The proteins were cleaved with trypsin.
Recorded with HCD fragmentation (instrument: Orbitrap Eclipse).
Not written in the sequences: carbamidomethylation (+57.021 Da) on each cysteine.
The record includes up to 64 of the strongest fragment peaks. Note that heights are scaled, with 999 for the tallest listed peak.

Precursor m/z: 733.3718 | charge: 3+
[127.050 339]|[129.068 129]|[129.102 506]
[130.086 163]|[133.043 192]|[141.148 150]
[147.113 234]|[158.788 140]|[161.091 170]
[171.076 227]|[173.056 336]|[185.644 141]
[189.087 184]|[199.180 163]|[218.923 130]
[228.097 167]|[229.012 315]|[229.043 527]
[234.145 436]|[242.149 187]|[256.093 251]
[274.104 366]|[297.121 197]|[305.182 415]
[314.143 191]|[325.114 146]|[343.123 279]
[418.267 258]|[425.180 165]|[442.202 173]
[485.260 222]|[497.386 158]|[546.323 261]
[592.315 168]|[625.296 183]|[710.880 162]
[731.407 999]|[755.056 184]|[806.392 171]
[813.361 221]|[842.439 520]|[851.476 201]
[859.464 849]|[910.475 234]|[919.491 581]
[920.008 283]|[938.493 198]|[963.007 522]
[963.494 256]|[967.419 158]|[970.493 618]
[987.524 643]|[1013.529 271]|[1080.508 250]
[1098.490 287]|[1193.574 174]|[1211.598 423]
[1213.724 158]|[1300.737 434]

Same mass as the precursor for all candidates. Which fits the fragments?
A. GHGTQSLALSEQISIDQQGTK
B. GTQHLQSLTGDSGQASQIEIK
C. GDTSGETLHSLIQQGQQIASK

GDTSGETLHSLIQQGQQIASK, labeled C.

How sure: firm
Fragment assignments: 129.102 is y1-H2O+, 130.086 is y1-NH3+, 147.113 is y1+, 161.091 is int(TS-CO), 171.076 is int(TS-H2O), 173.056 is b2+, 189.087 is int(TS), 234.145 is y2+, 242.149 is int(IQ), 256.093 is b3-H2O+, 274.104 is b3+, 305.182 is y3+, 343.123 is b4-H2O+, 418.267 is y4+, 442.202 is int(QQGQ), 485.260 is y9-H2O++, 546.323 is y5+, 710.880 is y13-NH3++, 731.407 is y7+, 842.439 is y8-NH3+, 859.464 is y8+, 919.491 is y17++, 963.007 is y18++, 967.419 is b10-H2O+, 970.493 is y9-NH3+, 987.524 is y9+, 1013.529 is y19++, 1080.508 is b11-H2O+, 1193.574 is b12-H2O+, 1211.598 is b12+